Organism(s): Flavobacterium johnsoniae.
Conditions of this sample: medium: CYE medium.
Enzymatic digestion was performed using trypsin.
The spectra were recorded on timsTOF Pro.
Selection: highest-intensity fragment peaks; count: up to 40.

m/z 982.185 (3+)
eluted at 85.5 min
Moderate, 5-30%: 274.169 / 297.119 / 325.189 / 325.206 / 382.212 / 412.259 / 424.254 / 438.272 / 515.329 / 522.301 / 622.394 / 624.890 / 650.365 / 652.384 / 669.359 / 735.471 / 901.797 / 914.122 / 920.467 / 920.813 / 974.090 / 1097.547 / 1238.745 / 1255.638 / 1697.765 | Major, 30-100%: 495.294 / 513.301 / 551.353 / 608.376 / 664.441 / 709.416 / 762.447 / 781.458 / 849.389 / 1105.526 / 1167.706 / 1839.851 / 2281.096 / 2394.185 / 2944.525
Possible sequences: {"IAGPVIIAGSLLAAPILMASQNWDDHDR": "60%"}
Precursor neutral mass: 2943.533 Da
Peak labels:
y14 1697.77
y14(2+) 849.39
y16 1839.85
y20(2+) 1105.53
y21 2281.10
y22 2394.19
y25(3+) 901.80
y26(3+) 920.81
b5 438.27
b6 551.35
b7 664.44
b8 735.47
parent 2944.53
internal AGPV 325.19